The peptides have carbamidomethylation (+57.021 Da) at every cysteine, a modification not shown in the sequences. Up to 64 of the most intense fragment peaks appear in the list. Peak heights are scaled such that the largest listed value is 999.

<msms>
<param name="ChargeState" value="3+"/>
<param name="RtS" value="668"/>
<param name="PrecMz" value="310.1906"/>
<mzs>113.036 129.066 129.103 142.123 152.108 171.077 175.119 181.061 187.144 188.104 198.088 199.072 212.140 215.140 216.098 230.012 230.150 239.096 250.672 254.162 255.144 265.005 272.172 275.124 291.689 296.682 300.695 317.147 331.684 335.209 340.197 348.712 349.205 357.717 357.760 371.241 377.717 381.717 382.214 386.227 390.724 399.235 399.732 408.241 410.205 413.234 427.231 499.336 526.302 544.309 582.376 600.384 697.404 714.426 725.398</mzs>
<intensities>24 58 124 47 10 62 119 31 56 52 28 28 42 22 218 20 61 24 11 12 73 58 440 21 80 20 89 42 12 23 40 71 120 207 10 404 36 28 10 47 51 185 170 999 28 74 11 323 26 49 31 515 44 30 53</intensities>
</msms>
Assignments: 175.12 (y1 +R), 272.17 (y2 +P), 371.24 (y3 +V), 499.34 (y4 +K), 600.38 (y5 +T), 300.70 (y5^2+), 714.43 (y6 +N), 357.72 (y6^2+), 408.24 (y7^2+ +T), 215.14 (b2 +LT), 254.16 (y2-H2O), 255.14 (y2-NH3), 582.38 (y5-H2O), 291.69 (y5-H2O^2+), 697.40 (y6-NH3), 348.71 (y6-H2O^2+), 349.21 (y6-NH3^2+), 399.24 (y7-H2O^2+), 399.73 (y7-NH3^2+), 187.14 (a2), 188.10 (int(TN-CO)), 198.09 (int(TN-H2O)), 212.14 (int(TK-H2O)), 216.10 (int(TN)), 230.15 (int(TK)), 317.15 (int(TNT))
Candidates, best first:
* LTNTKVPR, 99%
Mods: none
Molecular formula: C40H73N13O12
Monoisotopic mass: 927.5502 Da
Intensity explained: 81%
Bond coverage: 7 of 7
Source protein: Mevalonate kinase (MVK, Q03426)
Protein's organism: Homo sapiens
Order taken from the database: none

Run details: The biological material was derived from Homo sapiens. Dissociation method: HCD.